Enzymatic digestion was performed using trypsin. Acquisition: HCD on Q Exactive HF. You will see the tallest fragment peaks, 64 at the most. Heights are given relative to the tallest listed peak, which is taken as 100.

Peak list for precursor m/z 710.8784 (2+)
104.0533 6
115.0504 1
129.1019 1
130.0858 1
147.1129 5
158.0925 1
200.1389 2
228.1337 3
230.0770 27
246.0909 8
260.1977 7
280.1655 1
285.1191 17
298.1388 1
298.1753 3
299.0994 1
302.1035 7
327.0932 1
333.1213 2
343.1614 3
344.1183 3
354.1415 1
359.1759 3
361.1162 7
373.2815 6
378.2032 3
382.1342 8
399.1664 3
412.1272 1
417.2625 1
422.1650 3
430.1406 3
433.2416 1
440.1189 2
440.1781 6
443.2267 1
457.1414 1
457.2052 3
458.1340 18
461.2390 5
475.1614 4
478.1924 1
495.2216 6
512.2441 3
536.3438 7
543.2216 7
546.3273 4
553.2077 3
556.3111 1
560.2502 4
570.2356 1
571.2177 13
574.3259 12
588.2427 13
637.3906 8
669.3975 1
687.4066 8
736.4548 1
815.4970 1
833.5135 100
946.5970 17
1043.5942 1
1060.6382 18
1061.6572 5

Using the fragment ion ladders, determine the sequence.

The precursor appears at m/z 710.8784 with charge 2+; its neutral mass is 1419.742 Da.

Start at 19.018 (water plus a proton) and follow the y series from the C-terminus:
y1 147.1129: +128.0951 = K
y2 260.1977: +113.0848 = L/I
y3 373.2815: +113.0838 = L/I
y4 536.3438: +163.0623 = Y
y5 637.3906: +101.0468 = T
y6 736.4548: +99.0642 = V
y7 833.5135: +97.0587 = P
y8 946.5970: +113.0835 = L/I
y9 1060.6382: +114.0412 = N
Taking the last y ion from MH+ leaves 360.11 = a gap that this step does not resolve

b ions in order from the N-terminus, measured from a proton (1.007):
b 115.0504: +114.0431 = tentatively N, or G + G
b 230.0770: +115.0266 = D
b 361.1162: +131.0392 = M
b 475.1614: +114.0452 = N
b 588.2427: +113.0813 = L/I

The steps fix [114.0431]DMNLPVTYLLK, where a mass stands for residues that they leave open. Mass does not tell L from I, so L stands for either.

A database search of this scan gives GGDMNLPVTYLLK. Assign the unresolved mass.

- GG: calculated 114.043, observed 114.0431
Its calculated mass is 1419.743 Da, and the precursor gives 1419.742.

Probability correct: 99%
Assignments:
104.05,imm(M)
115.05,b2
129.10,y1-H2O
130.09,y1-NH3
147.11,y1
200.14,internal NL-CO
228.13,internal NL
230.08,b3
246.09,internal MN
260.20,y2
280.17,internal PVT-H2O
298.18,internal PVT
333.12,a4
359.18,internal MNL
361.12,b4
373.28,y3
378.20,internal TYL
417.26,y7 2+
458.13,b5-NH3
461.24,internal PVTY
475.16,b5
536.34,y4
560.25,a6
570.24,b6-H2O
571.22,b6-NH3
574.33,internal PVTYL
588.24,b6
637.39,y5
687.41,internal PVTYLL
736.45,y6
815.50,y7-H2O
833.51,y7
946.60,y8
1060.64,y9